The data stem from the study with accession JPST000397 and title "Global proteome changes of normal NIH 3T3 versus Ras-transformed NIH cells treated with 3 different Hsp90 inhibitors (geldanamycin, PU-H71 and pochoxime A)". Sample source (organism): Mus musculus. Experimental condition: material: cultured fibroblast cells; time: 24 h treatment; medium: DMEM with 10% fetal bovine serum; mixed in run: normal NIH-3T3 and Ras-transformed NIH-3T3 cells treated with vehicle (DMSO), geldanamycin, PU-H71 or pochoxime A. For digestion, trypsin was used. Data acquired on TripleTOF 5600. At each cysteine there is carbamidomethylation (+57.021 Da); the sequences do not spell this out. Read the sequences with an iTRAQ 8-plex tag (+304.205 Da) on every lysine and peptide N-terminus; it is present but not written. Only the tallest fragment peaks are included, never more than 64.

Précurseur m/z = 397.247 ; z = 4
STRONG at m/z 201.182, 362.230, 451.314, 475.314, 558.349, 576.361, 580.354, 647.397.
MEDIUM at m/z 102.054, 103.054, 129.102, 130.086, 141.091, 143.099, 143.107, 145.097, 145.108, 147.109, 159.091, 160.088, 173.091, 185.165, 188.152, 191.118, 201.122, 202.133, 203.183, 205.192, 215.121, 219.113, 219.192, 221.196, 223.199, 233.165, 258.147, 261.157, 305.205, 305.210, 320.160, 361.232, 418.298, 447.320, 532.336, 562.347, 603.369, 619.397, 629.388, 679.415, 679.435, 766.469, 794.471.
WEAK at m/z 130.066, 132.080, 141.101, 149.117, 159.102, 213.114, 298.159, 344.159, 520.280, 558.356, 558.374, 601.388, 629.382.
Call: GITAFIVEK (almost certain)
Calculated monoisotopic mass: 1584.9701 Da | Share of listed intensity explained: 44% | Cleavages seen: 7 of 8 | Species: Mus musculus | Observed mass: 1584.959 Da | Order taken from the database: I6-V7
Fragment assignments:
imm. E 102.054
cleaved tag 305.210
internal TAF 320.160
b1 362.230
a2 447.320
y1 451.314
b2 475.314
b3-H2O 558.356
y2-H2O 562.347
b3 576.361
y2 580.354
b4-H2O 629.388
b4 647.397
a5 766.469
b5 794.471